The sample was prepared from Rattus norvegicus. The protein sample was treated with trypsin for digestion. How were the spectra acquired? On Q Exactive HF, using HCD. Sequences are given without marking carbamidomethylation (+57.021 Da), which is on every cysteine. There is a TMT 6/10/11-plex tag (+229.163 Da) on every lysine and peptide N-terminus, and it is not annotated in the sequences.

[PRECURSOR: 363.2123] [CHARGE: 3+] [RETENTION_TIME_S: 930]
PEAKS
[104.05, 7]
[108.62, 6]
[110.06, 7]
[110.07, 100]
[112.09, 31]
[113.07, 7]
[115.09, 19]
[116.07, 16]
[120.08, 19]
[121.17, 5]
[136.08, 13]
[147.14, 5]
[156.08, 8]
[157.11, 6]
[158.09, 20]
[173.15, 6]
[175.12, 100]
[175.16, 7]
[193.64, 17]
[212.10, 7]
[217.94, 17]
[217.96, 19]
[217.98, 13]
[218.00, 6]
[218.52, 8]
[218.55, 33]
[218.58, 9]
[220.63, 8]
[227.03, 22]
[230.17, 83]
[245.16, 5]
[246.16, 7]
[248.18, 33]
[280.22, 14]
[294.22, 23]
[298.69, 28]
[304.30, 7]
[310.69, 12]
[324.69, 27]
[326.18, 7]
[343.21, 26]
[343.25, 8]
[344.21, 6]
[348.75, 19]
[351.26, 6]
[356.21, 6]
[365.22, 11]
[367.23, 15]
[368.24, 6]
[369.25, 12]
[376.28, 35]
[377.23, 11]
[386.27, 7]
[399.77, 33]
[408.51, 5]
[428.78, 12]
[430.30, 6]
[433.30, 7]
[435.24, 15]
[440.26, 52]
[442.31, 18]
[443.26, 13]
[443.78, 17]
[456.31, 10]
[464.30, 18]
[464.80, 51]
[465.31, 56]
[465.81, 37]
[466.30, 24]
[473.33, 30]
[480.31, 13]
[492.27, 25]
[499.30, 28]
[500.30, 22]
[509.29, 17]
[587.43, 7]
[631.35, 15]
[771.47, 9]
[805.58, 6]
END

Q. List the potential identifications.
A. FDRPPAR (99%)

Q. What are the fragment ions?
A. y1 at 175.12, y2 at 246.16, y3 at 343.21, y4 at 440.26, y4^2 at 220.63, y5^2 at 298.69, b1 at 377.23, b2 at 492.27, b3^2 at 324.69, y1-H2O at 157.11, y1-NH3 at 158.09, y3-NH3 at 326.18, b3-NH3 at 631.35, imm. R-NH3 at 112.09, imm. F at 120.08, whole tag at 230.17

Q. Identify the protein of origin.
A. Serine/arginine-rich splicing factor 7 (Srsf7, A6H9R6), residues 91 to 97; it is shared, with other genes numbering 1.

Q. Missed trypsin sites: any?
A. No missed cleavages.

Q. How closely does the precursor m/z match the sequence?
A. The calculated value is m/z 363.2118, and the resulting error is +1.2 ppm.